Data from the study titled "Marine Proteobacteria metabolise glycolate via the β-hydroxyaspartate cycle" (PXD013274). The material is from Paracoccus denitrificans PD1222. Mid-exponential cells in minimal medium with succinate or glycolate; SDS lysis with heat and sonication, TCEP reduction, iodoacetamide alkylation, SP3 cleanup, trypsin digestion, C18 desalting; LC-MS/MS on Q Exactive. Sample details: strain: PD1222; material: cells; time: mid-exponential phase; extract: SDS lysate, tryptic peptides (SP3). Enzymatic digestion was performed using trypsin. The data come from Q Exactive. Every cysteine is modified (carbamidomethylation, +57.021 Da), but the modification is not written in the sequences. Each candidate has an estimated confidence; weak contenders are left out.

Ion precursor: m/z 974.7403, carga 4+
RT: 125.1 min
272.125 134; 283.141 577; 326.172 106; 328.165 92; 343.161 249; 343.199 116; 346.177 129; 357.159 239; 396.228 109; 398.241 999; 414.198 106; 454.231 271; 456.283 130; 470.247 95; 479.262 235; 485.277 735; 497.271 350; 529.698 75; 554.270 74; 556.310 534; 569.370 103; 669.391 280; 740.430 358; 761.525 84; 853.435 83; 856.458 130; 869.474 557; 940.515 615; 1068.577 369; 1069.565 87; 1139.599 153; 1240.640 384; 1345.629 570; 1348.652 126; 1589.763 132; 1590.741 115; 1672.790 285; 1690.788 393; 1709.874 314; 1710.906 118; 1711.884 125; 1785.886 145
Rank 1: AAAEAAGLEYHFNPFTPGQITPQMITAQAEALASPGPK, probability 0.90
PTMs: none; Mass error: +1.8 ppm; Cleavages seen: 16 of 37; Neutral mass: 3894.932 Da; Order not shown by the fragments: A1-E4, A6-N13, P14-F15, P17-T21, P22-I25, P35-K38
Peak annotations: 398.241 (y4) | 485.277 (y5) | 556.310 (y6) | 669.391 (y7) | 740.430 (y8) | 869.474 (y9) | 940.515 (y10) | 1068.577 (y11) | 1139.599 (y12) | 1240.640 (y13) | 1709.874 (y17) | 343.161 (b4) | 414.198 (b5) | 1345.629 (b13) | 1589.763 (b15) | 1690.788 (b16) | 1672.790 (b16-18) | 272.125 (AAE internal) | 283.141 (PGQ internal) | 328.165 (PFT-18 internal) | 343.199 (QIT internal) | 346.177 (PFT internal) | 357.159 (PQM internal) | 396.228 (PGQI internal) | 470.247 (PQMI internal) | 497.271 (PGQIT internal)